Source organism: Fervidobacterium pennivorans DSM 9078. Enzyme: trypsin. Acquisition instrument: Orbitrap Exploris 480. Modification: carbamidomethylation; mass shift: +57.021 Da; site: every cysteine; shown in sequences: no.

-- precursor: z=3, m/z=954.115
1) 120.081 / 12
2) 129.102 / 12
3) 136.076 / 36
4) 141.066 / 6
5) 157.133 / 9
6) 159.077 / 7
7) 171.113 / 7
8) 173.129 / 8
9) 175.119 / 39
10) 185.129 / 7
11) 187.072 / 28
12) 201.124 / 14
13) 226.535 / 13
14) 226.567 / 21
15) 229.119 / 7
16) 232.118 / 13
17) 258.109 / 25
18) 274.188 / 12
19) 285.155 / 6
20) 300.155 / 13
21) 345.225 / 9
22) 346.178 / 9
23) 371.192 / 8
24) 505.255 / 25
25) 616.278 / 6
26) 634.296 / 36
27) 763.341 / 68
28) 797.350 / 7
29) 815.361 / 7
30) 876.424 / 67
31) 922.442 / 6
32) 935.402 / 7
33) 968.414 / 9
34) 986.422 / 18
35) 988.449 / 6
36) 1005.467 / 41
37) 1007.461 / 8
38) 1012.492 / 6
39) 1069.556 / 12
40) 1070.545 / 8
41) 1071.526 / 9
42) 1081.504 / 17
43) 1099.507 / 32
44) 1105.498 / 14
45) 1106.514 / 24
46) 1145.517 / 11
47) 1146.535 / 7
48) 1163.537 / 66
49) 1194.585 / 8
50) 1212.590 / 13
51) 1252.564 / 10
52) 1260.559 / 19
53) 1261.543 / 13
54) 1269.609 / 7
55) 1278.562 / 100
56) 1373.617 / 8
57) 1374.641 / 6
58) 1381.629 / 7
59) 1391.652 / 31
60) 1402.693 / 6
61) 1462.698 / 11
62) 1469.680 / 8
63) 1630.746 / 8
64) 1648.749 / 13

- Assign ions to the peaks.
  y1 175.119, y2 274.188, y3 345.225, y4 505.255, y5 634.296, y6 763.341, y7 876.424, y8 1005.467, y9 1106.514, y10 1163.537, y11 1278.562, y12 1391.652, y13 1462.698, y15 1648.749, b2 201.124, b8 815.361, b11 986.422, b12 1099.507, b13 1212.590, b14 1269.609, b16 1469.680, y8-NH3 988.449, y10-H2O 1145.517, y11-H2O 1260.559, y11-NH3 1261.543, y15-H2O 1630.746, b3-H2O 346.178, b8-H2O 797.350, b11-H2O 968.414, b12-H2O 1081.504, b13-H2O 1194.585, a2 173.129, int GT-H2O 141.066, int AI-CO 157.133, int GT 159.077, int GL 171.113, int AI 185.129, int GE 187.072, int ID 229.119, int GEA 258.109, int GGGL 285.155, int IGE 300.155, int IGEA 371.192, imm. Y 136.076

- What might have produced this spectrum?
  VTYSGSGYGGGLIGEAIDGTEIEECAVR (99%)

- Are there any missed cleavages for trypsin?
  Missed sites: 0.

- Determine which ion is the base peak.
  The ion observed at m/z 1278.562 is y11. It represents the last 11 residues (DGTEIEECAVR), charge 1+.